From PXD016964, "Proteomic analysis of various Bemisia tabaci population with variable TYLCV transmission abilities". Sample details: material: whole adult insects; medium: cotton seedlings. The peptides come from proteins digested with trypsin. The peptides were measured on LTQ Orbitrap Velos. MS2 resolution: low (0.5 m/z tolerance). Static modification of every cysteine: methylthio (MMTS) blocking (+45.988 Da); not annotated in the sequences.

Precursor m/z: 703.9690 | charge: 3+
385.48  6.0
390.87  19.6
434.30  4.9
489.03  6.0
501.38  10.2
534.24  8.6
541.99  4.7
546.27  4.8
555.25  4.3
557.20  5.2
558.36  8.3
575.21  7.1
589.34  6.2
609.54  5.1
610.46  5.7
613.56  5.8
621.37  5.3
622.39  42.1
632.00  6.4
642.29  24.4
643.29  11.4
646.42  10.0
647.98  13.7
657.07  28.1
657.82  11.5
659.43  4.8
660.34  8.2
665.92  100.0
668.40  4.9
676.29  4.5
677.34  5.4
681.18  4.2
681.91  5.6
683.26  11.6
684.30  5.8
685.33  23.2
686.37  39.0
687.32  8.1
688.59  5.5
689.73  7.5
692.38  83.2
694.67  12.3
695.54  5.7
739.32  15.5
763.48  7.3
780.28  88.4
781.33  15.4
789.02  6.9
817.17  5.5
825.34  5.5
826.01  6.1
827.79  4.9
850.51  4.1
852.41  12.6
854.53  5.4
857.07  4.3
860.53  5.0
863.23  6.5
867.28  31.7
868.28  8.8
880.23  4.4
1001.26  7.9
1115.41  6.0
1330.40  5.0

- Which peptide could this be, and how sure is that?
  RIDPQELCNQSPCGSNTR
Certainty: high, 99%

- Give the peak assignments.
  534.24 [y5], 683.26 [y6 +C], 780.28 [y7 +P], 390.87 [y7(2+)], 867.28 [y8 +S], 555.25 [y10(2+) +NQ], 686.37 [y12(2+) +LC], 863.23 [y15(2+) +PQE], 739.32 [b6], 852.41 [b7 +L], 501.38 [b8(2+) +C], 1115.41 [b9 +N], 558.36 [b9(2+)], 622.39 [b10(2+) +Q], 665.92 [b11(2+) +S], 789.02 [b13(2+) +PC], 657.07 [b11-H2O(2+) or b11-NH3(2+)], 684.30 [y6+i], 781.33 [y7+i], 868.28 [y8+i]

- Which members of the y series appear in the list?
  y5, y6, y7, y8, y10, y12 and y15.

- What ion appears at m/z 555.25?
  The ion y10(2+) accounts for m/z 555.25: the last 10 residues (NQSPCGSNTR), charge 2+.

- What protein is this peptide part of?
  EGF-like domain-containing protein (BEMITA_LOCUS4861, A0A9P0C472), residues 145 to 162.

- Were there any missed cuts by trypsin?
  Uncut after R1; total 1.